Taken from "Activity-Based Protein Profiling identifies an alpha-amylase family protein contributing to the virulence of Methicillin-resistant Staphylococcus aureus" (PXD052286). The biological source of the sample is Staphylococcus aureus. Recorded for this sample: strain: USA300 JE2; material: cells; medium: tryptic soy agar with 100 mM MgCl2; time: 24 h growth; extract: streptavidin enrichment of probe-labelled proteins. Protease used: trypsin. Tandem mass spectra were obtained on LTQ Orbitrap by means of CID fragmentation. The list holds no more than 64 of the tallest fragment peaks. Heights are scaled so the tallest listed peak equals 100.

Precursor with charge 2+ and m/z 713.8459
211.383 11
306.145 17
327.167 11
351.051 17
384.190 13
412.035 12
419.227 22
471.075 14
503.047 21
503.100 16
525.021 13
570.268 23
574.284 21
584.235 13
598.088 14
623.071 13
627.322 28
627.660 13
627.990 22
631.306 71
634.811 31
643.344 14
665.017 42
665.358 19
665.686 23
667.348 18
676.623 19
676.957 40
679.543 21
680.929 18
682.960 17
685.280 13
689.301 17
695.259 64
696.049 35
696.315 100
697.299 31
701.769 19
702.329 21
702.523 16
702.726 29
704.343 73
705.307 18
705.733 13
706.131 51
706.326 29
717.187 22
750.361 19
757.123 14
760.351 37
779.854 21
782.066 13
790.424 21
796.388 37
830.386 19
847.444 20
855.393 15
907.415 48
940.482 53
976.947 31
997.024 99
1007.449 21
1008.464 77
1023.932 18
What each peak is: 574.28 = y6, 631.31 = y7, 760.35 = y8, 907.42 = y9, 1008.46 = y10, 634.81 = y12^2, 306.15 = b3, 419.23 = b4, 667.35 = b6, 796.39 = b7
Possible peptides:
- SAFITFEGPEGSGK (confidence 0.99)
Elemental formula: C64H95N15O22
Calculated monoisotopic mass: 1425.6776 Da
Intensity explained: 21%
Bond coverage: 7 of 13
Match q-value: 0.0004
Species: Staphylococcus aureus
Order taken from the database: S1-A2, P9-K14